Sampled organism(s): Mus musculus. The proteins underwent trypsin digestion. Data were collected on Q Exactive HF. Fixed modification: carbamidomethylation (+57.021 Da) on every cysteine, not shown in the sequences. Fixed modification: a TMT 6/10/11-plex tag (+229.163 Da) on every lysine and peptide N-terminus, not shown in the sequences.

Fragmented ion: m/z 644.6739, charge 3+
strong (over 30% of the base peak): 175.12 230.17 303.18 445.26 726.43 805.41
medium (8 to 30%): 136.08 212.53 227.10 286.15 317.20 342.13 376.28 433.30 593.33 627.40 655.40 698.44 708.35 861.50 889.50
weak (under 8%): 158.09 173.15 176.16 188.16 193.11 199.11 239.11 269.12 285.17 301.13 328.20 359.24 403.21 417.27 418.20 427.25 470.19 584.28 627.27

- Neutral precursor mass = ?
  1931.000 Da, obtained as 3 × (m/z − 1.00728).

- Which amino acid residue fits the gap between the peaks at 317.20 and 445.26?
  Gap of 128.06 observed, consistent with residue mass 128.06 for glutamine (Q).

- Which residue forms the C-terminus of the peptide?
  It is lysine (K).

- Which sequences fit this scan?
  SQPLAYHTPDCGK
Estimated probability: 99%

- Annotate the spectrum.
  376.28  y(1)
433.30  y(2)
593.33  y(3)
708.35  y(4)
805.41  y(5)
403.21  y(5)^2+
317.20  b(1)
445.26  b(2)
655.40  b(4)
726.43  b(5)
889.50  b(6)
427.25  b(2)-H2O
417.27  a(2)
627.40  a(4)
698.44  a(5)
861.50  a(6)
199.11  int(TP)
239.11  int(HT)
301.13  int(YH)
136.08  immonium Y
230.17  intact tag

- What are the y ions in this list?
  y1, y2, y3, y4 and y5.

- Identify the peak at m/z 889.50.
  Ion b(6) is the peak at m/z 889.50: the first 6 residues (SQPLAY), charge 1+.

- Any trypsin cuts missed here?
  No.

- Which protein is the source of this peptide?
  Betaine--homocysteine S-methyltransferase 1 (Bhmt, O35490), residues 246 to 258.